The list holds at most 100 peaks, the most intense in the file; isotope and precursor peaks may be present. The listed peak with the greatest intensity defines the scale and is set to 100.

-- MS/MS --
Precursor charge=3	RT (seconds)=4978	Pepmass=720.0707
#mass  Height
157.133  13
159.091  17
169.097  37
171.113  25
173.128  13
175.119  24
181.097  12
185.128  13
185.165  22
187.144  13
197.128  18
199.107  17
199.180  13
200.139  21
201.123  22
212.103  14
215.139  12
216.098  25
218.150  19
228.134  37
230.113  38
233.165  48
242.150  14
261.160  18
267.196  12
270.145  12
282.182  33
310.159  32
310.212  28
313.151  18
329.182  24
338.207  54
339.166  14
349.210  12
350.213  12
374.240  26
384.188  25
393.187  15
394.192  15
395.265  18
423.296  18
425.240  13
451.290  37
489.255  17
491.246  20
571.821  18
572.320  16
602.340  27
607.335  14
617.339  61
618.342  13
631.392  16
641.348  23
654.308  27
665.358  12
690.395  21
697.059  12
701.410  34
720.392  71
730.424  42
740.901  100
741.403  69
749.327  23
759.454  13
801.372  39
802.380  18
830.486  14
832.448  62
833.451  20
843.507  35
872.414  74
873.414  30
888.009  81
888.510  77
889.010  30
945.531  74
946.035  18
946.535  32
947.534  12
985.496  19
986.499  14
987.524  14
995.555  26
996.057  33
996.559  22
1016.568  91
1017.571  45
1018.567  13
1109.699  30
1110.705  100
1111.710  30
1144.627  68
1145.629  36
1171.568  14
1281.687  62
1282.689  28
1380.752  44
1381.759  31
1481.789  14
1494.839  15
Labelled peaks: 175.12 = y1+ +R, 489.26 = y3+ +QW, 602.34 = y4+ +L, 701.41 = y5+ +V, 832.45 = y6+ +M, 945.53 = y7+ +I, 1016.57 = y8+ +A, 1144.63 = y9+ +Q, 1281.69 = y10+ +H, 641.35 = y10++, 1380.75 = y11+ +V, 888.01 = y15++, 995.56 = y17++ +TN, 169.10 = b2+ +AP, 270.15 = b3+ +T, 384.19 = b4+ +N, 665.36 = b7+ +PAL, 571.82 = b11++, 607.34 = b12++ +A, 242.15 = a3+, 282.18 = internal PAL, 313.15 = internal PTN, 395.27 = internal PALI, 631.39 = internal PALIVH, 159.09 = imm(W), 572.32 = b11++ 13C, 833.45 = y6+ 13C, 888.51 = y15++ 13C, 889.01 = y15++ 13C2, 946.54 = y7+ 13C, 947.53 = y7+ 13C2, 996.06 = y17++ 13C, 996.56 = y17++ 13C2, 1017.57 = y8+ 13C, 1018.57 = y8+ 13C2, 1145.63 = y9+ 13C, 1282.69 = y10+ 13C, 1381.76 = y11+ 13C
First choice: APTNPALIVHQAIMVLQWR 0.99
Intensity explained: 43% | Backbone bonds with an ion: 14 of 18 | Organism: Drosophila melanogaster | Cleavage: one end was not made by the enzyme | Residues the ladder does not order: A1-P2, P5-L7, Q17-W18

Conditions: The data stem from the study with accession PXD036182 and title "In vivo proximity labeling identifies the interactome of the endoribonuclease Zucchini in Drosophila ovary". The origin of the sample is Drosophila melanogaster. Proteins were proteolysed with trypsin. Fragmentation was carried out by HCD, with Orbitrap Eclipse as the instrument.